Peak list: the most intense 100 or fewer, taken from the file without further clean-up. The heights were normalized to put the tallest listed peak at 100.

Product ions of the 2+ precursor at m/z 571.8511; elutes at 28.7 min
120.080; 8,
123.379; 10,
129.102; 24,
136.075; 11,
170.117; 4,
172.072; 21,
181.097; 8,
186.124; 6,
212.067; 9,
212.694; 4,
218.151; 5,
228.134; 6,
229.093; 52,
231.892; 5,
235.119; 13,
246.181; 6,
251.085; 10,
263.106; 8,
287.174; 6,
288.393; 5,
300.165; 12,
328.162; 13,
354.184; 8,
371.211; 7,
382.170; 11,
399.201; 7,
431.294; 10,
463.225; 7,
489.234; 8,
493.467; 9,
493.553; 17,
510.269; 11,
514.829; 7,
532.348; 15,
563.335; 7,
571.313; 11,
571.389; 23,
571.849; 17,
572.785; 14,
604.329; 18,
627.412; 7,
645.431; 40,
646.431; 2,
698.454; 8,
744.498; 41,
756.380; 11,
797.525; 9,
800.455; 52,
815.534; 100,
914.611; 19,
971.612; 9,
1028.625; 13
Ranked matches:
#1 NGGVAVLTGKKV (99%)
Precursor mass error: +5.0 ppm; Protein match: Apoptosis-inducing factor 1, mitochondrial (AIFM1, O95831); Protein positions: 222-233; Order not shown by the fragments: G9-K10, K11-V12
Matched peaks: 246.181 [y2], 431.294 [y4], 532.348 [y5], 645.431 [y6], 744.498 [y7], 815.534 [y8], 914.611 [y9], 971.612 [y10], 514.829 [y11 2+], 172.072 [b2], 229.093 [b3], 328.162 [b4], 399.201 [b5], 627.412 [y6-H2O], 797.525 [y8-H2O], 212.067 [b3-NH3], 382.170 [b5-NH3], 300.165 [a4], 563.335 [prec-NH3 2+], 571.849 [prec 2+], 186.124 [int GK], 228.134 [int GVA], 287.174 [int TGK], 646.431 [y6 13C]

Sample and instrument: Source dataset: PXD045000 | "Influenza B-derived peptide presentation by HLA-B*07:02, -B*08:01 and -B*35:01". Sample: Homo sapiens. The sample: strain: C1R.B*35:01; material: B-lymphoblastoid cells; genotype: transfected with HLA-B*35:01; treatment: uninfected; extract: HLA class I peptides immunopurified with W6/32 antibody; fraction: pool 4. The peptides under study were measured in the absence of a protease digestion step. Note that the instrument was Q Exactive.